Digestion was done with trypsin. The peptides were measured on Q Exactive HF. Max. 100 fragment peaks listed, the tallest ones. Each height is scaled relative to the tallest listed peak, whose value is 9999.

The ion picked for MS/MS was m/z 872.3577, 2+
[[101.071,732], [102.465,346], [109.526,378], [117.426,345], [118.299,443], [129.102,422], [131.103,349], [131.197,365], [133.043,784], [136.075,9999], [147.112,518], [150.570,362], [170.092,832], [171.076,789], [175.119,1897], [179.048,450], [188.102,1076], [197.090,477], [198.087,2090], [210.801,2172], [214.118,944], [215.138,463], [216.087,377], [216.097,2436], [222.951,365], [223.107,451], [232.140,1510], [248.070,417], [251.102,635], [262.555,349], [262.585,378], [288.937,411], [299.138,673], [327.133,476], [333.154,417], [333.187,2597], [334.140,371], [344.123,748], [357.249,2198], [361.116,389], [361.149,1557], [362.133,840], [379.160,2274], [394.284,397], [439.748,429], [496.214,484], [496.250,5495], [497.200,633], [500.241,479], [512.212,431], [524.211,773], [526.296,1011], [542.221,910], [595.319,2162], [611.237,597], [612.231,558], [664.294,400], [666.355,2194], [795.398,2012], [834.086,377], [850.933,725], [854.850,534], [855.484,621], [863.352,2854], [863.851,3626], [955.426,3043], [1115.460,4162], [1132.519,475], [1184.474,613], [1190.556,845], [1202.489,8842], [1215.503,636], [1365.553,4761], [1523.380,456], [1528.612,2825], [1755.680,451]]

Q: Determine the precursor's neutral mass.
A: It comes to 1742.701 Da, via (m/z − 1.00728) × 2.

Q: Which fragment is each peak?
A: 175.119 (y1 +R), 232.140 (y2 +G), 333.187 (y3 +T), 496.250 (y4 +Y), 595.319 (y5 +V), 666.355 (y6 +A), 795.398 (y7 +E), 955.426 (y8 +C(+57.02)), 1115.460 (y9 +C(+57.02)), 1202.489 (y10 +S), 1365.553 (y11 +Y), 1528.612 (y12 +Y), 216.097 (b2 +QS), 379.160 (b3 +Y), 542.221 (b4 +Y), 1184.474 (y10-H2O), 198.087 (b2-H2O), 361.149 (b3-H2O), 362.133 (b3-NH3), 524.211 (b4-H2O), 612.231 (b5-NH3), 101.071 (a1), 188.102 (a2), 863.352 (precursor-H2O++), 223.107 (int(SY-CO)), 248.070 (int(SC(+57.02))), 251.102 (int(SY)), 299.138 (int(YY-CO)), 327.133 (int(YY)), 361.116 (int(C(+57.02)EA)), 133.043 (imm C(cam)), 136.075 (imm Y), 863.851 (precursor-H2O++ isotope)

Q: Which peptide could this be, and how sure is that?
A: QSYYSC(+57.02)C(+57.02)EAVYTGR - 99%

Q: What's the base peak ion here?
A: m/z 136.075 represents imm Y, namely the immonium ion of tyrosine.

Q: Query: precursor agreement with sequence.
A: Calculated m/z 872.3587 implies an error of -1.2 ppm.

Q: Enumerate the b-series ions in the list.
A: b2, b3 and b4.